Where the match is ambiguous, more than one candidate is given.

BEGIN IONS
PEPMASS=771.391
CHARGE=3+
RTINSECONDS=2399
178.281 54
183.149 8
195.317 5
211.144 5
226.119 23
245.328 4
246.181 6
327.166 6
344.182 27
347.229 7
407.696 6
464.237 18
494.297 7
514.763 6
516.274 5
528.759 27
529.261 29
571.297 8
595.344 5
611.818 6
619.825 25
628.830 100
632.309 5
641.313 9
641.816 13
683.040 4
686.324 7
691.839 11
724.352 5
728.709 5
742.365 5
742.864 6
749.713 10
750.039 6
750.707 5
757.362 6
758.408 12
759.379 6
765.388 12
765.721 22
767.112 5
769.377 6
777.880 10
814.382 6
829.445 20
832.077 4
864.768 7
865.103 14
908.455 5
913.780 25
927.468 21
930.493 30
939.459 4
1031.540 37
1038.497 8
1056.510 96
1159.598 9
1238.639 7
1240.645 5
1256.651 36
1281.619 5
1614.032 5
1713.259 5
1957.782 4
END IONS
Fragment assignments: {"y2+": 246.181, "y3+": 347.229, "y4+": 494.297, "y5+": 595.344, "y6+": 758.408, "y7+": 829.445, "y8+": 930.493, "y9+": 1031.540, "y9++": 516.274, "y10+": 1159.598, "y11+": 1256.651, "y11++": 628.830, "b5+": 686.324, "b6+": 757.362, "b7+": 814.382, "b7++": 407.696, "b8+": 927.468, "b8++": 464.237, "b9+": 1056.510, "b9++": 528.759, "b11+": 1281.619, "b11++": 641.313, "b12++": 691.839, "b13++": 742.365, "b14++": 777.880, "y10-H2O++": 571.297, "y11-H2O+": 1238.639, "y11-H2O++": 619.825, "b9-H2O+": 1038.497, "b11-H2O++": 632.309, "parent-H2O+++": 765.388, "parent-NH3+++": 765.721, "internal PQ": 226.119, "internal PQT": 327.166, "b9++ isotope": 529.261, "b11++ isotope": 641.816, "b13++ isotope": 742.864}
Peptide: KHQYEAGLEPQTTAYTFTVK - 0.99
Share of listed intensity explained: 73%
Backbone bonds with an ion: 14 of 19
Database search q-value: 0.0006
Taxon: Bacillus subtilis
Order not fixed by the main ion series: K1-E5, V19-K20

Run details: Sample species: Bacillus subtilis subsp. subtilis str. 168. Sample conditions: strain: 168; material: cells, soluble proteome; treatment: in-cell crosslinking with DSSO; extract: crosslinked peptides enriched by cation exchange and size exclusion chromatography. The enzyme used for digestion was trypsin. MS used: Orbitrap Fusion Lumos.